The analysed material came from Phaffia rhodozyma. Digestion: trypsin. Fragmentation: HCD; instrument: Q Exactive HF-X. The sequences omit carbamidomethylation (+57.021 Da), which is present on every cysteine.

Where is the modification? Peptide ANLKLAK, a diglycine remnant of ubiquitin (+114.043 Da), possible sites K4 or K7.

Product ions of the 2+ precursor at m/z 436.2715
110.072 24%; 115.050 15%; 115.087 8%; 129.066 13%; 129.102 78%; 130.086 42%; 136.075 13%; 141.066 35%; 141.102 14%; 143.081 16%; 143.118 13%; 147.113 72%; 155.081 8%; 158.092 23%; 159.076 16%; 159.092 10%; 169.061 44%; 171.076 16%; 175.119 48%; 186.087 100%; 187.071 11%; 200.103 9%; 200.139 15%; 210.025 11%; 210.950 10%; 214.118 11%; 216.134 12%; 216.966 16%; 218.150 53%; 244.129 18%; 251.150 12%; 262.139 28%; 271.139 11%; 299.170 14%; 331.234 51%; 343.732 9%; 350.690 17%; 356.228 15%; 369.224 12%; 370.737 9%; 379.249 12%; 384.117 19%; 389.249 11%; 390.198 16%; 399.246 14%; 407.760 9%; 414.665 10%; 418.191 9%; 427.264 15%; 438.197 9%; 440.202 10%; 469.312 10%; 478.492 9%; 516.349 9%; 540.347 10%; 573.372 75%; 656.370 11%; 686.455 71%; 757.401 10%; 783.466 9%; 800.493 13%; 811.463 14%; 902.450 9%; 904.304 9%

ion(s): y1 at 147.113, y2 at 218.150 and y3 at 331.234 | fits: K4 | does not fit: K7. It sits on K4: ANLK[GG]LAK.

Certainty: very strong
Assigned peaks: 129.10: y1-H2O, 130.09: y1-NH3, 147.11: y1, 158.09: a2, 169.06: b2-NH3, 186.09: b2, 200.14: y2-H2O, 218.15: y2, 299.17: b3, 331.23: y3, 343.73: y5(2+), 356.23: int(LK[GG]), 427.26: parent-H2O(2+), 469.31: int(LK[GG]L), 540.35: int(LK[GG]LA), 573.37: y4, 686.46: y5, 783.47: y6-NH3, 800.49: y6